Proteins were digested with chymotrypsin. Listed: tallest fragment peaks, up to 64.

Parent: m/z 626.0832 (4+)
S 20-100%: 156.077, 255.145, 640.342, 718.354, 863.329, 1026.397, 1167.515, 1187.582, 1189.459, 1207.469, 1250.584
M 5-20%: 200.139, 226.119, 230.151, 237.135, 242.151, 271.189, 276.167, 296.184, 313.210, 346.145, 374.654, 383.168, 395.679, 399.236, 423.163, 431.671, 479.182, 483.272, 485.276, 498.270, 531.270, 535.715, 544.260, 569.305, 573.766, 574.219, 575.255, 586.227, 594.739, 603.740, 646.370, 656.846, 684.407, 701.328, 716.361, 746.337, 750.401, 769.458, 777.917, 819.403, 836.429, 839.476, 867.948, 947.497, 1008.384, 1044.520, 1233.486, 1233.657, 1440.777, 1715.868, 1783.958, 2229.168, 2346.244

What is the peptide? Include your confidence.
RIEFGDTKNKDETKAKAAKDVH
Probability: 99%

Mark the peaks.
y1 = 156.077, y2-H2O = 237.135, y2 = 255.145, b3 = 399.236, y4 = 498.270, b9++ = 531.270, y5 = 569.305, y6 = 640.342, y12++ = 656.846, b6-NH3 = 701.328, b6 = 718.354, y14++ = 777.917, b7 = 819.403, y8 = 839.476, b8 = 947.497, b9-NH3 = 1044.520, y13 = 1440.777, b15-H2O = 1715.868, y16 = 1783.958, b20-H2O = 2229.168, b21 = 2346.244

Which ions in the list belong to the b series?
b3, b6, b7, b8, b9 and b21.

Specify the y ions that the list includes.
y1, y2, y4, y5, y6, y8, y12, y13, y14 and y16.

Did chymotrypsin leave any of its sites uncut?
The peptide has 1, after F4.